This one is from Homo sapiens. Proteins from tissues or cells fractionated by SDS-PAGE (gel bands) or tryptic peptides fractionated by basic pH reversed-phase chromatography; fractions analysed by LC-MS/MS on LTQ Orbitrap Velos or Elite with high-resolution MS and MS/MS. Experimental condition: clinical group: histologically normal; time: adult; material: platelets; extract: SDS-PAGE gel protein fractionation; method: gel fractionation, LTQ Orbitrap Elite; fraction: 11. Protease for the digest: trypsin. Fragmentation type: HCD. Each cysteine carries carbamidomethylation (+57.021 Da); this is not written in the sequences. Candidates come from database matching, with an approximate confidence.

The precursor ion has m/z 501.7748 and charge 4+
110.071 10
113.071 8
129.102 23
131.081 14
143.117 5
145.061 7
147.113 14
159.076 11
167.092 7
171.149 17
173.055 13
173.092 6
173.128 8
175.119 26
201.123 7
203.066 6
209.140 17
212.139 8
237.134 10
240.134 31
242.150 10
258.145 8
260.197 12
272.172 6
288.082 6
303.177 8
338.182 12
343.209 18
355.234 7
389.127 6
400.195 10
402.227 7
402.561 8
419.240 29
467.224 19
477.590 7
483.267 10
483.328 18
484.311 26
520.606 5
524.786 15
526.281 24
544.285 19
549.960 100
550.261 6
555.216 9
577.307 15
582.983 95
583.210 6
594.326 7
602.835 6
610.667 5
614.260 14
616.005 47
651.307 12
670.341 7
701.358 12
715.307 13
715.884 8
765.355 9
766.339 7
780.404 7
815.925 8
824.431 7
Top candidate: GTVVAEKDRPHEGTRPVR, probability 0.99
Chemical formula: C84H142N30O27; Monoisotopic mass: 2003.0661 Da; Precursor mass error: +2.0 ppm; Bond coverage: 9 of 17; Protein match: Coronin-1A (CORO1A, P31146); Residues: 208-225; Protein's organism: Homo sapiens; Measured neutral mass: 2003.070 Da
Identified fragments: {"175.119": "y1", "343.209": "y6++", "524.786": "y9++", "602.835": "y10++", "402.227": "y10+++", "483.267": "y12+++", "526.281": "y13+++", "824.431": "y14++", "549.960": "y14+++", "582.983": "y15+++", "616.005": "y16+++", "159.076": "b2", "258.145": "b3", "594.326": "y10-NH3++", "715.884": "y12-NH3++", "780.404": "y13-NH3++", "815.925": "y14-NH3++", "240.134": "b3-H2O", "131.081": "a2", "173.128": "int(TV-CO)", "201.123": "int(TV)", "110.071": "Imm-H", "402.561": "y10+++ isotope"}